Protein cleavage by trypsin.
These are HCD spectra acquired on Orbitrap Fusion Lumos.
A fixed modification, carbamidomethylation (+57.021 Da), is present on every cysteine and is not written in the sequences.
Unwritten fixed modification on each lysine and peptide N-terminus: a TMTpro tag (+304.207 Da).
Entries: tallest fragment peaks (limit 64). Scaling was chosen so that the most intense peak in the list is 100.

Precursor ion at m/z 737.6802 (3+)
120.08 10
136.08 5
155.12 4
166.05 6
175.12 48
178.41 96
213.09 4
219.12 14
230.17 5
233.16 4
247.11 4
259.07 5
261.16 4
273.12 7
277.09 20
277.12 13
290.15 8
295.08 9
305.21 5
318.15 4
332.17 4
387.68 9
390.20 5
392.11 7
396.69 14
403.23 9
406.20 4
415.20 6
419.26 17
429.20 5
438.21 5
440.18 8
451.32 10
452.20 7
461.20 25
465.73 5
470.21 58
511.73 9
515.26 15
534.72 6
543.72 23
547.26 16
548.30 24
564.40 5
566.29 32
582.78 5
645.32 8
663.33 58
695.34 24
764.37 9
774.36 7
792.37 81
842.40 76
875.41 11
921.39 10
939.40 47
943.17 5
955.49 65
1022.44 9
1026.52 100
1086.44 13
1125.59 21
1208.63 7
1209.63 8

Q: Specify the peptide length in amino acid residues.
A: 15 amino acid residues.

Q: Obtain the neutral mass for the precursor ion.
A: From (m/z − 1.00728) × 3 we get 2210.019 Da.

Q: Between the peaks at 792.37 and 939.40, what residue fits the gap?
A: The interval measures 147.03 and matches methionine (M) with oxidation, residue mass 147.04.

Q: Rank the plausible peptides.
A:
1. NEDEM[Oxidation]M[Oxidation]VAIFEYIDR [high]

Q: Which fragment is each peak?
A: [(175.12, "y1"), (290.15, "y2"), (403.23, "y3"), (566.29, "y4"), (695.34, "y5"), (842.40, "y6"), (955.49, "y7"), (1026.52, "y8"), (1125.59, "y9"), (419.26, "b1"), (548.30, "b2"), (663.33, "b3"), (792.37, "b4"), (939.40, "b5"), (1086.44, "b6"), (273.12, "y2-NH3"), (1208.63, "y10-CH4SO"), (645.32, "b3-H2O"), (774.36, "b4-H2O"), (875.41, "b5-CH4SO"), (921.39, "b5-H2O"), (1022.44, "b6-CH4SO"), (764.37, "a4"), (219.12, "internal M[Oxidation]V-CO"), (233.16, "internal IF-CO"), (247.11, "internal M[Oxidation]V"), (259.07, "internal EM[Oxidation]-H2O"), (261.16, "internal IF"), (277.09, "internal EM[Oxidation]"), (277.12, "internal FE"), (295.08, "internal M[Oxidation]M[Oxidation]"), (318.15, "internal M[Oxidation]VA"), (390.20, "internal IFE"), (392.11, "internal DEM[Oxidation]"), (406.20, "internal EYI"), (440.18, "internal FEY"), (120.08, "imm F"), (136.08, "imm Y"), (305.21, "intact tag"), (1209.63, "y10-CH4SO isotope")]